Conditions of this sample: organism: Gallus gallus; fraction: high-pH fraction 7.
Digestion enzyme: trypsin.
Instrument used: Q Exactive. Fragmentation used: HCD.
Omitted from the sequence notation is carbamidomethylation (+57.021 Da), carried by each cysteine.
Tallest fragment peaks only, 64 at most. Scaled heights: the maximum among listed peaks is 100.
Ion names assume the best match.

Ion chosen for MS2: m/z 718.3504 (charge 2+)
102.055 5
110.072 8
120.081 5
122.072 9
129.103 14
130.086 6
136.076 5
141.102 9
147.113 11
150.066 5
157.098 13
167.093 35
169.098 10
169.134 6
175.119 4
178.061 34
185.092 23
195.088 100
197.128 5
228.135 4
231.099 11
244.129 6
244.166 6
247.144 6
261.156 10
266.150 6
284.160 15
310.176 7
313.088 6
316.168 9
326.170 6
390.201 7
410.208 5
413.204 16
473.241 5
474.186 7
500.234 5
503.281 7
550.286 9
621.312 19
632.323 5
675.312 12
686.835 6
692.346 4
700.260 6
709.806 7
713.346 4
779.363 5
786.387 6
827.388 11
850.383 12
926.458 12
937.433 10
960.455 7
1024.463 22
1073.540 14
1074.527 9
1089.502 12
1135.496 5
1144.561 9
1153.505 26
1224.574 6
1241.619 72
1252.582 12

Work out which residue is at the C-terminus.
Lysine (K).

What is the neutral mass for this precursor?
Applying (m/z − 1.00728) × 2 yields 1434.686 Da.

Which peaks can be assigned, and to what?
b2 = 195.088; y11 = 1241.619; a2 = 167.093; y11^2+ = 621.312; y1-H2O = 129.103; y8 = 926.458; y7 = 827.388; y1 = 147.113; int PA = 169.098; int PAF = 316.168; y10 = 1144.561; int PA-CO = 141.102; y5 = 550.286; immonium H = 110.072; int FV = 247.144; y1-NH3 = 130.086; immonium Y = 136.076; immonium F = 120.081; y6 = 713.346; int PAFVNY = 692.346

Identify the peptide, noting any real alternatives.
1. GHPAFVNYSTSQK (confidence 99%)